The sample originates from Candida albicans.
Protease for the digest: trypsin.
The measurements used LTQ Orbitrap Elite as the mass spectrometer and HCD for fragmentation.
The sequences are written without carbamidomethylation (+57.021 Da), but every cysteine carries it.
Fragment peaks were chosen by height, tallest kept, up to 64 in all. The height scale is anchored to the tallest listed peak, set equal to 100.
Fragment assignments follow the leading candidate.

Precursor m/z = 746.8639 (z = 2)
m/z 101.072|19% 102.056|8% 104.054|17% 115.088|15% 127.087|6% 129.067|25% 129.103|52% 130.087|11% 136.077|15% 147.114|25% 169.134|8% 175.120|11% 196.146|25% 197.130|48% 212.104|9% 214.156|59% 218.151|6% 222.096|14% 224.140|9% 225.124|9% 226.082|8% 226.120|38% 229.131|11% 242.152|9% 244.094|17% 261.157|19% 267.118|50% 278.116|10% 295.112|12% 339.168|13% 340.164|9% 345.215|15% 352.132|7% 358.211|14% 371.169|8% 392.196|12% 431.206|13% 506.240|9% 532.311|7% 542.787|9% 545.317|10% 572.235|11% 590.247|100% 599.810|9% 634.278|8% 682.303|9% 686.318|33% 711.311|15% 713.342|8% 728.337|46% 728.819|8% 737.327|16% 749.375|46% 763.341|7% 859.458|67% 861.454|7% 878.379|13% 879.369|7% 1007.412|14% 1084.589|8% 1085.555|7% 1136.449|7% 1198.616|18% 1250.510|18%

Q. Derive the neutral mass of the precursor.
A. 1491.713 Da; that is (m/z − 1.00728) times 2.

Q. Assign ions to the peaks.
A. 147.114 y1, 532.311 y4, 859.458 y7, 542.787 y9 2+, 1198.616 y11, 599.810 y11 2+, 295.112 b2, 352.132 b3, 634.278 b6, 129.103 y1-H2O, 130.087 y1-NH3, 267.118 a2, 212.104 internal GGP, 278.116 internal YGG, 340.164 internal GGPQ, 682.303 internal PQPTEE, 101.072 Q immonium, 102.056 E immonium, 104.054 M immonium, 136.077 Y immonium

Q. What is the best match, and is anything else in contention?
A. MYGGPQPTEEQKK
Confidence: 0.99
Probably mixed in: QINEEDEQNMNK (2+, m/z 746.32): 242.152 b2, 261.157 y2, 392.196 y3, 506.240 y4, 763.341 y6, 1007.412 y8, 1250.510 y10